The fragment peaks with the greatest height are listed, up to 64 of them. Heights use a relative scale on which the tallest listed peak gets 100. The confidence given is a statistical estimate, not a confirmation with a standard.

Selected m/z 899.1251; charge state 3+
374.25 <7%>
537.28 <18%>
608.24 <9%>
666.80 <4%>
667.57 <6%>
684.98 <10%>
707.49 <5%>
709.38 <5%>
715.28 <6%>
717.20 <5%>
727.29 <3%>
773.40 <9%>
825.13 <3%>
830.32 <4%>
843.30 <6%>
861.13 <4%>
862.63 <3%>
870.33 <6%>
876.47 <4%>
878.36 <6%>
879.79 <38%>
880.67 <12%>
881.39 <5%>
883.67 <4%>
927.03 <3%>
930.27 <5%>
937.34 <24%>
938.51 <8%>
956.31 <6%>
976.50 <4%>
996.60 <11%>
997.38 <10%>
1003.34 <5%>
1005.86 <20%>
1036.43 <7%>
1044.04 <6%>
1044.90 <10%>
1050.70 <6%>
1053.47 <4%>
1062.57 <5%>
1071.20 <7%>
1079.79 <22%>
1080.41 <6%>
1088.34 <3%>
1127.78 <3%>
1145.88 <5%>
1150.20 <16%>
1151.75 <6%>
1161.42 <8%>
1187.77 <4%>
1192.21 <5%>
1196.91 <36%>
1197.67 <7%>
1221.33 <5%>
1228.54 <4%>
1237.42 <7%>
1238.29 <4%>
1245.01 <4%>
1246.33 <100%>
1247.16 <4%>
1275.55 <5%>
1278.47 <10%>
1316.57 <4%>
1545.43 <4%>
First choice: ISSVNAISALC(+57.02)EATGANVTEVAYAVGK (99%)
Modified residues: carbamidomethylation on C11; Calculated mass: 2694.3534 Da; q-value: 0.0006; From protein: UDP-glucose 6-dehydrogenase 3 (UGD3, Q9AUV6); Position in protein: 227-253; Species: Oryza sativa; Order not fixed by the main ion series: I1-A6, S8-A9, C11-A13, G15-A16, T19-V21, G26-K27
Peaks accounted for:
* 374.25 = y(4)
* 537.28 = y(5)
* 608.24 = y(6)
* 684.98 = b(7)
* 709.38 = b(14)++
* 773.40 = b(16)++
* 830.32 = b(17)++
* 843.30 = b(9)
* 870.33 = y(17)++
* 879.79 = b(18)++
* 927.03 = y(18)++
* 937.34 = y(9)
* 938.51 = y(9) M+1
* 956.31 = b(10)
* 1005.86 = y(20)++
* 1036.43 = y(10)
* 1044.90 = b(21)++
* 1062.57 = y(21)++
* 1079.79 = b(22)++
* 1150.20 = y(11)
* 1161.42 = b(23)++
* 1196.91 = b(24)++
* 1228.54 = b(12)-NH3
* 1246.33 = b(25)++
* 1278.47 = y(13)
* 1316.57 = b(13)

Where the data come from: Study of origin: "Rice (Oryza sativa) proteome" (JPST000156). The sample originates from Oryza sativa. The sample: material: undifferentiated cultured cells; extract: tryptic digest. Cleaved with trypsin. Spectra from LTQ Orbitrap. Expect fragment mass errors of up to 0.5 m/z.